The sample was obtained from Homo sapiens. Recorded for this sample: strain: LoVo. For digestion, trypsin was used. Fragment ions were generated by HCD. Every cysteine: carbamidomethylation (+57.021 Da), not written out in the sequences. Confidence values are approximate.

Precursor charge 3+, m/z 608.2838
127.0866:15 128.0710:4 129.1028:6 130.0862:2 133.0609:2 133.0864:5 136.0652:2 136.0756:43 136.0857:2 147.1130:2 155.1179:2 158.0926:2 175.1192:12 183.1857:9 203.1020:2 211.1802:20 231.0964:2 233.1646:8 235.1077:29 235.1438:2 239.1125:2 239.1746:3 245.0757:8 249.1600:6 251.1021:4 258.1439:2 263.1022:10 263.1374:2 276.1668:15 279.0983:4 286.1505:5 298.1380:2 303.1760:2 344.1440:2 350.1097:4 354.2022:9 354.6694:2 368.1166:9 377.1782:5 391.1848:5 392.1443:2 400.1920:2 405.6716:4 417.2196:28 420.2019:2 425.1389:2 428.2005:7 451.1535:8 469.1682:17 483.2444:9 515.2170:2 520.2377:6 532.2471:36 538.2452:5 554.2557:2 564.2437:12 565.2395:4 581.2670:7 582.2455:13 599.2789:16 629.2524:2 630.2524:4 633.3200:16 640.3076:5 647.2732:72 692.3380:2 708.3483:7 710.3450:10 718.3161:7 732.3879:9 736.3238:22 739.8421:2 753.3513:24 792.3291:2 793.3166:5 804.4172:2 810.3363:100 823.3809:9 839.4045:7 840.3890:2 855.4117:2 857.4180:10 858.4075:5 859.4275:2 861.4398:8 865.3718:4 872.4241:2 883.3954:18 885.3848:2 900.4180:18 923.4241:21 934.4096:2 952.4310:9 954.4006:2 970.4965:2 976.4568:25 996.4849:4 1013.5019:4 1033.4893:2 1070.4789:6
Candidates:
1) DDHTLK[Carbamyl]FLYDDNQR [high]
Chemical formula: C78H115N23O28
Calculated monoisotopic mass: 1821.8282 Da
Mass error: +0.8 ppm
Matched intensity: 57%
Organism: Homo sapiens
Stretches of unproven order: D1-H3
Peaks accounted for:
immonium Y: 136.0756
y_1-NH3: 158.0926
y_1: 175.1192
int. HT: 239.1125
int. YD-CO: 251.1021
int. YD: 279.0983
y_2-NH3: 286.1505
y_2: 303.1760
b_3-H2O: 350.1097
b_3: 368.1166
b_6++: 377.1782
y_3-NH3: 400.1920
y_6++: 405.6716
y_3: 417.2196
b_4-H2O: 451.1535
b_4: 469.1682
y_4-NH3: 515.2170
y_4: 532.2471
a_5: 554.2557
b_5-H2O: 564.2437
b_5: 582.2455
y_5-NH3: 630.2524
y_5: 647.2732
b_6-NH3: 736.3238
b_6: 753.3513
y_6-H2O: 792.3291
y_6-NH3: 793.3166
y_6: 810.3363
a_7: 872.4241
b_7-NH3: 883.3954
b_7: 900.4180
y_7: 923.4241
b_8-NH3: 996.4849
b_8: 1013.5019
y_8: 1070.4789